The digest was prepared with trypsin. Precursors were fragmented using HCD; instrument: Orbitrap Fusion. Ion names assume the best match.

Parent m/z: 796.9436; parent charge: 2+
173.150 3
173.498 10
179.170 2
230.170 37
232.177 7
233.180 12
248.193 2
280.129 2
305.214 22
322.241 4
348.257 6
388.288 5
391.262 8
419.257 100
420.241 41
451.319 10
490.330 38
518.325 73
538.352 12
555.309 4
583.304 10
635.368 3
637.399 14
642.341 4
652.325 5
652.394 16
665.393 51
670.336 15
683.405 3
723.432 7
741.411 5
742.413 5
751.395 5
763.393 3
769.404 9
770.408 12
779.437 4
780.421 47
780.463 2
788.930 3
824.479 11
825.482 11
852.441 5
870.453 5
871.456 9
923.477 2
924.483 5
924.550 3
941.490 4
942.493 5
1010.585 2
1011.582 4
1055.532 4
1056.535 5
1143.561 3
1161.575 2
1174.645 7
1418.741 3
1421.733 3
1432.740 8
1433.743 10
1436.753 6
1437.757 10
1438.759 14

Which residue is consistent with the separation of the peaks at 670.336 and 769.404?
The gap equals 99.068 and corresponds to valine (V), which has a residue mass of 99.068.

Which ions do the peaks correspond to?
y1 +K(+304.21) at 451.319, y2 +S at 538.352, y3 +N at 652.394, y4 +A at 723.432, y5 +T at 824.479, y7 +SV at 1010.585, b1 +(+304.21)-D at 420.241, b2 +Y at 583.304, b3 +S at 670.336, b4 +V at 769.404, b5 +T at 870.453, b6 +A at 941.490, b7 +N at 1055.532, y3-17 at 635.368, b3-18 at 652.325, b4-18 at 751.395, b5-18 at 852.441, b6-18 at 923.477, a2 at 555.309, a3 at 642.341, a4 at 741.411, intact tag at 305.214, y5+i at 825.482, b6+i at 942.493

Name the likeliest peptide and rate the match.
(+304.21)-DYSVTANSK(+304.21) [0.99]